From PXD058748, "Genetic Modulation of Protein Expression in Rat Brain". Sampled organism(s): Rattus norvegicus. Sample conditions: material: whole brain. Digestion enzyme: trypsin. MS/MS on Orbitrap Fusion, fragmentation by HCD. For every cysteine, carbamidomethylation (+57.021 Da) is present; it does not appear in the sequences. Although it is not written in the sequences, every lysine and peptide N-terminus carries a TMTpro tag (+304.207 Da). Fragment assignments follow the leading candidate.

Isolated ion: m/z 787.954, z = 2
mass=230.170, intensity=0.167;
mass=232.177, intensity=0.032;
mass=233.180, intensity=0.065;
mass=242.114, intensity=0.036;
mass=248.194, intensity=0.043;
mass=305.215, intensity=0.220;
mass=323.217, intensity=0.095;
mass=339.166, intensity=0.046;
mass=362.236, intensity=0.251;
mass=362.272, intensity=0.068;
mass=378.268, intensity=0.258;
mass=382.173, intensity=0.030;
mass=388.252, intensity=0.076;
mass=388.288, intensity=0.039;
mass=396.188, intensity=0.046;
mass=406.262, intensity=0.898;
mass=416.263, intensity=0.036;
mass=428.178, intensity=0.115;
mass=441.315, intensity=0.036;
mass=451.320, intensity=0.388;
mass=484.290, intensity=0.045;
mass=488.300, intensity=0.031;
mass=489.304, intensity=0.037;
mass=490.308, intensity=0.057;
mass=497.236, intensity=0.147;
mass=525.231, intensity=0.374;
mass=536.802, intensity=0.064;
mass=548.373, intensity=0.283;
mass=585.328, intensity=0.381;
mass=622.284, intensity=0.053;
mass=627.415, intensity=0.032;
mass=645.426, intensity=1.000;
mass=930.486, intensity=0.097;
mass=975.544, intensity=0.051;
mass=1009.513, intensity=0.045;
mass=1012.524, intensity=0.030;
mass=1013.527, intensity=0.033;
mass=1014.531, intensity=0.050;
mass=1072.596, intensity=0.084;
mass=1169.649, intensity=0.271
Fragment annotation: y(1) +K at 451.32; y(2) +P at 548.37; y(3) +P at 645.43; y(7) at 975.54; y(8) +P at 1072.60; y(8)++ at 536.80; y(9) +P at 1169.65; y(9)++ at 585.33; b(1) +T at 406.26; b(7) at 930.49; y(3)-H2O at 627.42; a(1) at 378.27; int(PGS) at 242.11; int(PPGS) at 339.17; int(PPGSG) at 396.19; int(PGSGE) at 428.18; int(PPGSGE) at 525.23; tag ion at 305.22
Likeliest peptide: TPPGSGEPPK
Confidence in the match: 0.99
Elemental formula: C58[13C]14H117N13[15N]4O21 | Explained intensity: 76% | Bond coverage: 6 of 9 | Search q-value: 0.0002 | Measured neutral mass: 1573.893 Da | Order taken from the database: G4-E7